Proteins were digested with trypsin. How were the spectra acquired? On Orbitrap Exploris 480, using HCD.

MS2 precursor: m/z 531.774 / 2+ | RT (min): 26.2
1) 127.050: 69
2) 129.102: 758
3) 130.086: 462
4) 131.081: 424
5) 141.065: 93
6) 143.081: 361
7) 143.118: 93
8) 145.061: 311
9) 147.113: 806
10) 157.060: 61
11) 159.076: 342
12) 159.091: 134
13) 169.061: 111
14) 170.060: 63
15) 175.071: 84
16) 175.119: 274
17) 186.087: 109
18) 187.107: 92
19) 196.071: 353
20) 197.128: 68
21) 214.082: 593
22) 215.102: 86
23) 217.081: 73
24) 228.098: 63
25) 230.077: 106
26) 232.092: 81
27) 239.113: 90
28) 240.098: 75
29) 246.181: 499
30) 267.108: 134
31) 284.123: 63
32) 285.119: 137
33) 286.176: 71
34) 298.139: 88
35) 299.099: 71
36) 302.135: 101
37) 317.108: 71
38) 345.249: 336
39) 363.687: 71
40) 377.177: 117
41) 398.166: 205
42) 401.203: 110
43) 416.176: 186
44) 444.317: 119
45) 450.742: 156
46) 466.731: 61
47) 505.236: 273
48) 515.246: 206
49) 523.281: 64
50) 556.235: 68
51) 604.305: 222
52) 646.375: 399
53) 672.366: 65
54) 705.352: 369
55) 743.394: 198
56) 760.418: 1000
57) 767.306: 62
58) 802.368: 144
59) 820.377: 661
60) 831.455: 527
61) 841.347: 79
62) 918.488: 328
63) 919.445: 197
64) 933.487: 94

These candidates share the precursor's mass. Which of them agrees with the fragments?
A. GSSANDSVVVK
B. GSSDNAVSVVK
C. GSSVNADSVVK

Candidate A, GSSANDSVVVK. Matched b and y ions per candidate: 10 for A, 7 for B and 7 for C.

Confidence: near certain
Assignments: b2-H2O 127.050; y1-H2O 129.102; y1-NH3 130.086; internal SA-CO 131.081; internal SA-H2O 141.065; b2 145.061; y1 147.113; internal SS-H2O 157.060; internal SA 159.076; internal SS 175.071; internal AN 186.087; internal SV 187.107; b3-H2O 214.082; internal ND 230.077; b3 232.092; y2 246.181; internal DSV-H2O 284.123; b4-H2O 285.119; internal SVV 286.176; internal NDS-H2O 299.099; internal DSV 302.135; internal NDS 317.108; y3 345.249; internal DSVV 401.203; internal NDSV 416.176; y4 444.317; y9-H2O 2+ 450.742; y6 646.375; y7-NH3 743.394; y7 760.418; y8 831.455; y9 918.488